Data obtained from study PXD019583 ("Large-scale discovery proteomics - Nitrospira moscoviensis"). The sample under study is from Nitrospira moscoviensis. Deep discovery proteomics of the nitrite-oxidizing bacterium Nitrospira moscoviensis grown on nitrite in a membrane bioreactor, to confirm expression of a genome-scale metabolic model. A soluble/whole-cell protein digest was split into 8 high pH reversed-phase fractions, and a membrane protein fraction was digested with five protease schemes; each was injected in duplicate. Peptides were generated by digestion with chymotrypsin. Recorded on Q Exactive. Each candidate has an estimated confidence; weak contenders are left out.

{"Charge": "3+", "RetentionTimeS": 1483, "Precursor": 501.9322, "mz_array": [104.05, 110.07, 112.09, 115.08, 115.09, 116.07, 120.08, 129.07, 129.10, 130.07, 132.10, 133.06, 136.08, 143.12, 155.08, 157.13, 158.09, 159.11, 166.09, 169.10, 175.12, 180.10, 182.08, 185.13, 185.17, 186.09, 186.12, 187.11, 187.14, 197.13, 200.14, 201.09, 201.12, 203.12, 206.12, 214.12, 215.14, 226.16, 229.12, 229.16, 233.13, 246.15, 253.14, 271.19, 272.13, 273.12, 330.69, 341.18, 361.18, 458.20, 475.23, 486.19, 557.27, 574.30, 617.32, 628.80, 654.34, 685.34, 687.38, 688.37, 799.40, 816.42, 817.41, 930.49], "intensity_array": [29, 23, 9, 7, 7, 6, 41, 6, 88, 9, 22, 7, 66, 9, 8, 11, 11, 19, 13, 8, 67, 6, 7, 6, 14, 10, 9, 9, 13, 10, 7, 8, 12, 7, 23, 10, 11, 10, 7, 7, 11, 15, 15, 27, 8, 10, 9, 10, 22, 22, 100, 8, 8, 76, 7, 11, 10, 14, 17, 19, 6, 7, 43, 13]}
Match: YPKDLAEIVNADR
Posterior probability: 0.99
Lower-ranked matches: none
Mass error: +1.2 ppm | Intensity explained: 54% | Bond coverage: 7 of 12 | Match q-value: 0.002 | Protein's organism: Nitrospira moscoviensis
Identified fragments: R-NH3 immonium at 112.09, Y immonium at 136.08, internal LA-CO at 157.13, y1-NH3 at 158.09, y1 at 175.12, internal LA at 185.13, internal NA at 186.09, internal VN-CO at 186.12, internal AE at 201.09, internal DL-CO at 201.12, internal VN at 214.12, internal PK at 226.16, internal DL at 229.12, a2 at 233.13, y2-NH3 at 273.12, internal PKD at 341.18, y3 at 361.18, y4-NH3 at 458.20, y4 at 475.23, y5-NH3 at 557.27, y5 at 574.30, b5 at 617.32, internal PKDLAE at 654.34, y6 at 687.38, b6 at 688.37, b7-H2O at 799.40, y7 at 816.42, b7 at 817.41, b8 at 930.49